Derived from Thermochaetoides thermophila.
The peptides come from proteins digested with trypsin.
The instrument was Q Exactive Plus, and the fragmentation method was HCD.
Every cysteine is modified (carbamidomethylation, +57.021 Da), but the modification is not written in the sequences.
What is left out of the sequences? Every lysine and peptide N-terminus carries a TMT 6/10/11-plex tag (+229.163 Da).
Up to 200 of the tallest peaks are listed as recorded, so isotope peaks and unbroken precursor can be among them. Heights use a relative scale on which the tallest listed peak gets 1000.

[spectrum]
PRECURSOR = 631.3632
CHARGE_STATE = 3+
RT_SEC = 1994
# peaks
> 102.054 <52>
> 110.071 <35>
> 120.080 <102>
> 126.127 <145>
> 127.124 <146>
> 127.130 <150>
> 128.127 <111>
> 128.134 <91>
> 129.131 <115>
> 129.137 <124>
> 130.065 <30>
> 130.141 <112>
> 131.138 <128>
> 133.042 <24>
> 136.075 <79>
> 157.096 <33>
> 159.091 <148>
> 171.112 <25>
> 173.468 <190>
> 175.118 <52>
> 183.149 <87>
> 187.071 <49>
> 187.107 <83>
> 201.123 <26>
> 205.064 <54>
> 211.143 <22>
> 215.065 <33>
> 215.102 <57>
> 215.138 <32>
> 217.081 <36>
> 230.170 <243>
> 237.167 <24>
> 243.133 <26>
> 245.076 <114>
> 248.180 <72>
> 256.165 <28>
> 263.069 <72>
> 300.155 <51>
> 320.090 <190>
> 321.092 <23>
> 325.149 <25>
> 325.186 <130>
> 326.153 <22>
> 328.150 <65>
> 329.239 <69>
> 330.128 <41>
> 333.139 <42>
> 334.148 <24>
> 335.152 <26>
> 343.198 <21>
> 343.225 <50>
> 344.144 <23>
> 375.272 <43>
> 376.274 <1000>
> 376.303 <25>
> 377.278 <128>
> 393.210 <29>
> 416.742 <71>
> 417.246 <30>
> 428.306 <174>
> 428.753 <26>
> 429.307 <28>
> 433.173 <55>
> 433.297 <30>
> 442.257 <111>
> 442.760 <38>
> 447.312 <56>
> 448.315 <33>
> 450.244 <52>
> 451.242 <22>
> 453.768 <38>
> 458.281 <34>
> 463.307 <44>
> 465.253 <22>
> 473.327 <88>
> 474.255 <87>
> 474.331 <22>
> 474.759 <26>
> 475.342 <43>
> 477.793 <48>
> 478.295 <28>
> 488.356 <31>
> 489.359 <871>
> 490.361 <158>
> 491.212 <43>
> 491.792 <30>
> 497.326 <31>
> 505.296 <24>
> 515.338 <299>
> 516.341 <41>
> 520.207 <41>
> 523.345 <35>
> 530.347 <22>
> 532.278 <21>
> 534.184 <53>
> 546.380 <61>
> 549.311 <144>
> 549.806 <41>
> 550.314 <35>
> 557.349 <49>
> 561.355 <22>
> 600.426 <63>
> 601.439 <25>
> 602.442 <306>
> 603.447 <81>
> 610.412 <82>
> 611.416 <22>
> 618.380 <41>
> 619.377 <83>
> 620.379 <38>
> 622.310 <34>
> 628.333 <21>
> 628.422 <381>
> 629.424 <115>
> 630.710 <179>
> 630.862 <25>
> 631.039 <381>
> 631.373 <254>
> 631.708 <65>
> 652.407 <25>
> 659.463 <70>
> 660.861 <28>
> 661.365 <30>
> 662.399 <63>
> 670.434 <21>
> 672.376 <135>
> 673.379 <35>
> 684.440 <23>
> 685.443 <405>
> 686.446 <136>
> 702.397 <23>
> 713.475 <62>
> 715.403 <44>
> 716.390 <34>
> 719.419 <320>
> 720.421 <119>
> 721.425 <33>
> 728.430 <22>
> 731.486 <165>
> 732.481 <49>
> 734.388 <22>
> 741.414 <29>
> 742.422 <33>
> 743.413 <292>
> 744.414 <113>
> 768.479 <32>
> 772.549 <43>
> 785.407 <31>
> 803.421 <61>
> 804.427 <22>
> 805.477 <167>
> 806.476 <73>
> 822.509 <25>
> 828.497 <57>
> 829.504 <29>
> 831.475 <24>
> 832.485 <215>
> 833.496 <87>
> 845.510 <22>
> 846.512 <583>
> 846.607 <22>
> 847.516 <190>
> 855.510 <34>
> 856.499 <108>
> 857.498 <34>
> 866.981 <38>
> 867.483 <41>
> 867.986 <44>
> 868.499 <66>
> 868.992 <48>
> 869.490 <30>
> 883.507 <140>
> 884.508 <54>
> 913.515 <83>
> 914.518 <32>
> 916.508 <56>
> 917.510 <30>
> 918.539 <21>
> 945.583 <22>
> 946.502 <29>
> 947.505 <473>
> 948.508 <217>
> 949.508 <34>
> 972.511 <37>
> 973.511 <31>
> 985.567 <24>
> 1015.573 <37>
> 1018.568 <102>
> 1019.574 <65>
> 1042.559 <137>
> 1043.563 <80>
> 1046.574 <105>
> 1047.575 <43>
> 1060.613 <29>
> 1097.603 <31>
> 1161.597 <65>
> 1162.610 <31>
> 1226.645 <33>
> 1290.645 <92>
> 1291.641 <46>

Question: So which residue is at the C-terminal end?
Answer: Lysine, symbol K.

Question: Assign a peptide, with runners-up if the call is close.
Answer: VVSIGM(+15.99)DVDELLK (near certain)

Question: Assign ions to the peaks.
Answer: 102.054 Imm-E | 126.127 reporter ion | 127.124 reporter ion | 127.130 reporter ion | 128.127 reporter ion | 128.134 reporter ion | 129.131 reporter ion | 129.137 reporter ion | 130.141 reporter ion | 131.138 reporter ion | 171.112 IG internal | 187.107 VS internal | 201.123 SI internal | 205.064 GM(+15.99) internal | 215.102 DV internal | 215.138 EL-CO internal | 217.081 DE-CO internal | 230.170 intact tag | 243.133 EL internal | 245.076 DE internal | 263.069 M(+15.99)D internal | 320.090 GM(+15.99)D internal | 321.092 GM(+15.99)D internal+i | 329.239 b(1) | 330.128 DVD internal | 344.144 VDE internal | 376.274 y(1) | 377.278 y(1)+i | 428.306 b(2) | 429.307 b(2)+i | 433.173 IGM(+15.99)D internal | 489.359 y(2) | 490.361 y(2)+i | 497.326 b(3)-H2O | 515.338 b(3) | 516.341 b(3)+i | 600.426 a(4) | 602.442 y(3) | 603.447 y(3)+i | 610.412 b(4)-H2O | 611.416 b(4)-H2O+i | 628.422 b(4) | 629.424 b(4)+i | 685.443 b(5) | 686.446 b(5)+i | 713.475 y(4)-H2O | 731.486 y(4) | 768.479 b(6)-CH4SO | 828.497 y(5)-H2O | 829.504 y(5)-H2O+i | 832.485 b(6) | 846.512 y(5) | 847.516 y(5)+i | 883.507 b(7)-CH4SO | 884.508 b(7)-CH4SO+i | 945.583 y(6) | 947.505 b(7) | 948.508 b(7)+i | 949.508 b(7)+2i | 1046.574 b(8) | 1047.575 b(8)+i | 1060.613 y(7) | 1097.603 b(9)-CH4SO | 1161.597 b(9) | 1162.610 b(9)+i | 1226.645 b(10)-CH4SO | 1290.645 b(10) | 1291.641 b(10)+i

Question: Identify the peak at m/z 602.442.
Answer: That's y(3) at m/z 602.442, in other words the last 3 residues (LLK), charge 1+.

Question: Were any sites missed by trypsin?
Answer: Count: 0.